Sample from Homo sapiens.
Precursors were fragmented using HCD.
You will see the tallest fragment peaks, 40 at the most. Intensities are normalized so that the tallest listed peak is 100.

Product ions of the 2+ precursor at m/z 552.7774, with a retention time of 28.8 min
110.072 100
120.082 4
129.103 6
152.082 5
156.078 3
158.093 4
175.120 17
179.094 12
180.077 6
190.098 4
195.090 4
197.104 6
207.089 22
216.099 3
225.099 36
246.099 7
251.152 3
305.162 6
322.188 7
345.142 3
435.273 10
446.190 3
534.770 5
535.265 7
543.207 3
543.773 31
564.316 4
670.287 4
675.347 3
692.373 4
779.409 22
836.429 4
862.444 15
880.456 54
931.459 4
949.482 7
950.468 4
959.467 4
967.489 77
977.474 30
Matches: {"HSTSQEIFR": "confident, 99%"}
Modifications: none
Calculated monoisotopic mass: 1103.5360 Da
Mass error: +3.9 ppm
Bonds covered: 8 of 8
From protein: Zinc finger protein 232 (ZNF232, Q9UNY5)
Protein positions: 71-79
Taxon: Homo sapiens
Observed mass: 1103.540 Da
Ions assigned:
- 110.072: imm(H)
- 120.082: imm(F)
- 158.093: y1-NH3
- 175.120: y1
- 197.104: a2
- 216.099: int. SQ
- 225.099: b2
- 305.162: y2-NH3
- 322.188: y2
- 345.142: int. SQE
- 435.273: y3
- 446.190: int. TSQE
- 543.773: precursor-H2O++
- 564.316: y4
- 670.287: b6
- 675.347: y5-NH3
- 692.373: y5
- 779.409: y6
- 862.444: y7-H2O
- 880.456: y7
- 949.482: y8-H2O
- 950.468: y8-NH3
- 967.489: y8